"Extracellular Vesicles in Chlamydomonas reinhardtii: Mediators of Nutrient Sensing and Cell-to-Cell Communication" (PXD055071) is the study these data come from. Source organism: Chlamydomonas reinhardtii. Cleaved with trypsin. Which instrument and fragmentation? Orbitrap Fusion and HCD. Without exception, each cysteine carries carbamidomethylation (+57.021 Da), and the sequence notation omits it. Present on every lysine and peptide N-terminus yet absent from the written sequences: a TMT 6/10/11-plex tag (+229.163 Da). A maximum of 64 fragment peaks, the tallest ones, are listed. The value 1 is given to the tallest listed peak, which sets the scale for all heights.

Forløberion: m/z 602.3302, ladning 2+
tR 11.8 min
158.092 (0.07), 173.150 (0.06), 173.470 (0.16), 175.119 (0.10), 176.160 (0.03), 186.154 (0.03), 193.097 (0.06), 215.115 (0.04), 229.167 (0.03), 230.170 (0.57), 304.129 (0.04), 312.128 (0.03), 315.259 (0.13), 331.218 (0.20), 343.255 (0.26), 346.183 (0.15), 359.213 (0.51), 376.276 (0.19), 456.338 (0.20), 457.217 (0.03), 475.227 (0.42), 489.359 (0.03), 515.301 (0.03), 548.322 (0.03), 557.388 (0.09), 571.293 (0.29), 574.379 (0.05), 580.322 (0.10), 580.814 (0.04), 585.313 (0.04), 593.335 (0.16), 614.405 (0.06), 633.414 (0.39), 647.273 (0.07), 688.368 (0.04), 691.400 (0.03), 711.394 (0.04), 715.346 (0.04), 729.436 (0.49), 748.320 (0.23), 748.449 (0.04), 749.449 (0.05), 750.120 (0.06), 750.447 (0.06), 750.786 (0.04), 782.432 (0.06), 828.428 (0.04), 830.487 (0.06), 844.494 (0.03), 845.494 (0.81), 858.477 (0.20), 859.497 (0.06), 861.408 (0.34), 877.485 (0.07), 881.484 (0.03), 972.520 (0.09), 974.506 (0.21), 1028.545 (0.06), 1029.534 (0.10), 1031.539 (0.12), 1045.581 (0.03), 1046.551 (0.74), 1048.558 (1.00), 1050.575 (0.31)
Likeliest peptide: LITGDENGR [0.99]
Precursor error: +0.0 ppm
Bonds covered: 8 of 8
Neutral mass: 1202.646 Da
Marked peaks: 230.170 intact tag, 729.436 b5, 475.227 y4, 861.408 y8, 343.255 b1, 748.320 y7, 858.477 b6, 456.338 b2, 346.183 y3, 315.259 a1, 1029.534 b8, 175.119 y1, 557.388 b3, 972.520 b7, 647.273 y6, 158.092 y1-NH3, 830.487 a6, 614.405 b4, 215.115 y2-NH3, 457.217 y4-H2O